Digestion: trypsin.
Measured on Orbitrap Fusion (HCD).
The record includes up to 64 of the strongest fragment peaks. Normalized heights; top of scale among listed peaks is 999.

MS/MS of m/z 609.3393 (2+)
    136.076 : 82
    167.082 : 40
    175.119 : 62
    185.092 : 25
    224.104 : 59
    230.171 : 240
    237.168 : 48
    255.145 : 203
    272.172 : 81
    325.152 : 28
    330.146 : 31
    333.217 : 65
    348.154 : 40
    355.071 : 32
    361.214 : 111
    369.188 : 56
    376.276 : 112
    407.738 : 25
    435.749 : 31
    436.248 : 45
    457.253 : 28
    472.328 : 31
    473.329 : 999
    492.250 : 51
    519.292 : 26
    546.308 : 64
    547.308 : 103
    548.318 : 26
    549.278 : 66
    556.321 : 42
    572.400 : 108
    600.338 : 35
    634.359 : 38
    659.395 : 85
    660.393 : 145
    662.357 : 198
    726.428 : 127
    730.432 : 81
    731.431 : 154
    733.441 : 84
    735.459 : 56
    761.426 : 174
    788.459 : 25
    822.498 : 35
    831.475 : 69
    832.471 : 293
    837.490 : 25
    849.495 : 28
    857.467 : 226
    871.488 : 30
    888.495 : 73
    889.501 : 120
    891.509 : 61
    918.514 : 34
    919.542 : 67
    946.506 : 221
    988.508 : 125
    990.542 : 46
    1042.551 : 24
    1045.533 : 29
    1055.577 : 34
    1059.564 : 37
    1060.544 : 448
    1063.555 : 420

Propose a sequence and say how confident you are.
1. (tmt)-MMGIVANPR (confidence 99%)

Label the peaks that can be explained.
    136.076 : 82 ?
    167.082 : 40 ?
    175.119 : 62 y1
    185.092 : 25 ?
    224.104 : 59 ?
    230.171 : 240 whole tag
    237.168 : 48 ?
    255.145 : 203 y2-NH3
    272.172 : 81 y2
    325.152 : 28 ?
    330.146 : 31 ?
    333.217 : 65 a1
    348.154 : 40 ?
    355.071 : 32 ?
    361.214 : 111 b1
    369.188 : 56 y3-NH3
    376.276 : 112 ?
    407.738 : 25 ?
    435.749 : 31 ?
    436.248 : 45 ?
    457.253 : 28 y4
    472.328 : 31 ?
    473.329 : 999 ?
    492.250 : 51 b2
    519.292 : 26 ?
    546.308 : 64 ?
    547.308 : 103 ?
    548.318 : 26 ?
    549.278 : 66 b3
    556.321 : 42 y5
    572.400 : 108 ?
    600.338 : 35 parent-H2O²⁺
    634.359 : 38 a4
    659.395 : 85 ?
    660.393 : 145 ?
    662.357 : 198 b4
    726.428 : 127 y7
    730.432 : 81 ?
    731.431 : 154 ?
    733.441 : 84 ?
    735.459 : 56 ?
    761.426 : 174 b5
    788.459 : 25 ?
    822.498 : 35 ?
    831.475 : 69 ?
    832.471 : 293 b6
    837.490 : 25 ?
    849.495 : 28 ?
    857.467 : 226 y8
    871.488 : 30 ?
    888.495 : 73 ?
    889.501 : 120 ?
    891.509 : 61 ?
    918.514 : 34 a7
    919.542 : 67 ?
    946.506 : 221 b7
    988.508 : 125 ?
    990.542 : 46 ?
    1042.551 : 24 ?
    1045.533 : 29 ?
    1055.577 : 34 ?
    1059.564 : 37 ?
    1060.544 : 448 ?
    1063.555 : 420 ?

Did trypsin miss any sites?
No missed sites.